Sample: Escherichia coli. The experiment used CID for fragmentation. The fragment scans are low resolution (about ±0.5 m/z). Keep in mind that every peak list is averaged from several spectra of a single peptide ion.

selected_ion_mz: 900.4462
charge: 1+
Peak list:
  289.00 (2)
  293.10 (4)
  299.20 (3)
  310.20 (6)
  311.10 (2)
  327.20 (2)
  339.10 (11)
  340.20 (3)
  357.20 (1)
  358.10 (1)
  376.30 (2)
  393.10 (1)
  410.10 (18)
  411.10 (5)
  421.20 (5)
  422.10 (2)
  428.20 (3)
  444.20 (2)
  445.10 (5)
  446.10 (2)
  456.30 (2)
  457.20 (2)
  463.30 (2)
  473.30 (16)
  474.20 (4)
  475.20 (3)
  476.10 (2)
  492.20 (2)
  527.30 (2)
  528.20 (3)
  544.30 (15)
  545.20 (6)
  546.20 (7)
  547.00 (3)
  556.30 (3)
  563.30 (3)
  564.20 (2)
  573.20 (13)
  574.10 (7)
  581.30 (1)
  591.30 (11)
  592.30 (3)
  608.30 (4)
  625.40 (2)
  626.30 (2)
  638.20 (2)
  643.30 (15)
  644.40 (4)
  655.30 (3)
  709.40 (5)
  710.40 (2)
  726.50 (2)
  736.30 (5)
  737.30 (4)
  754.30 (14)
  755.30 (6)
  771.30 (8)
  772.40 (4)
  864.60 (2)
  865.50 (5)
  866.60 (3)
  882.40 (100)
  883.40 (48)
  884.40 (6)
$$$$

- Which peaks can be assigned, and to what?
  473.30 y3 +YYK
544.30 y4 +A
643.30 y5 +V
771.30 y6 +Q
591.30 b5
754.30 b6 +Y
410.10 b4-H2O
573.20 b5-H2O
882.40 p-H2O
411.10 b4-H2O isotope
474.20 y3 isotope
545.20 y4 isotope
592.30 b5 isotope
644.40 y5 isotope
755.30 b6 isotope
772.40 y6 isotope

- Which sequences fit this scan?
  EQVAYYK (very strong)

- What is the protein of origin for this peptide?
  Pyruvate dehydrogenase E1 component (aceE, P0AFG8), residues 552 to 558.

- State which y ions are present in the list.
  y3, y4, y5 and y6.

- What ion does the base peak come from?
  The ion at m/z 882.40 is p-H2O, corresponding to the whole peptide after loss of water.